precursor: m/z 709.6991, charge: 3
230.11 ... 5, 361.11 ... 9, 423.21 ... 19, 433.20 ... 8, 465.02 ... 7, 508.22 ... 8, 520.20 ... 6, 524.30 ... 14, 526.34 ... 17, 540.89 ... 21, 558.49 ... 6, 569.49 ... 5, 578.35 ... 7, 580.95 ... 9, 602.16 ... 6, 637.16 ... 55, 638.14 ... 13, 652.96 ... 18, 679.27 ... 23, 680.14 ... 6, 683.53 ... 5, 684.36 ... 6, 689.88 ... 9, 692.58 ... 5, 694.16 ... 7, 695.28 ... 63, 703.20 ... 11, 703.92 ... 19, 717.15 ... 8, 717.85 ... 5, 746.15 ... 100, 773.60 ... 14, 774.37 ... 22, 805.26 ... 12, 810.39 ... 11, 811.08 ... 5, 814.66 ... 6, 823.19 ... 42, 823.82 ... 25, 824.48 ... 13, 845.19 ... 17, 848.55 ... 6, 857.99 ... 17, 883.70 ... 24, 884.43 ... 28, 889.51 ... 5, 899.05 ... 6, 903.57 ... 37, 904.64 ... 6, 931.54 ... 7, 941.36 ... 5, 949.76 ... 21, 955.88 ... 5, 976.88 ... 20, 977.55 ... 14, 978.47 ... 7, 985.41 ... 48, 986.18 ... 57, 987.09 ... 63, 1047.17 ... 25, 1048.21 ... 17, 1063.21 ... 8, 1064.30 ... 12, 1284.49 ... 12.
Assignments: 361.11 b1, 465.02 y3-NH3, 508.22 b2, 524.30 y8++, 540.89 b6++ or y12+++, 580.95 y4, 602.16 y9++, 637.16 b3, 638.14 b3 isotope, 652.96 y10++, 694.16 y5, 703.92 prec-H2O+++, 717.15 b9++, 746.15 y11++, 774.37 b10++, 805.26 b4-H2O or y6-NH3, 810.39 y12++, 823.82 b11++, 884.43 y13++, 903.57 b12++, 976.88 b13++, 1047.17 y8, 1048.21 y8 isotope
Leading candidate: [+229.1629]-MFEWTRPQQLVC[+57.0215]FR
Conf.: 0.99
Other contenders: n/a
Mods: a TMT 6/10/11-plex tag on the N-terminus and carbamidomethylation on C12
Molecular formula: C94[13C]4H148N25[15N]O23S2
Mass error: -0.1 ppm
Cleavages seen: 11 of 13
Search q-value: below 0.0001
Source protein: DmX-like protein 2 (Dmxl2, Q8BPN8)
Protein positions: 2785-2798
Neutral mass: 2126.075 Da

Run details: Species sampled: Mus musculus. The proteins had been digested by trypsin. Frag. method: CID. Expect fragment mass errors of up to 0.5 m/z.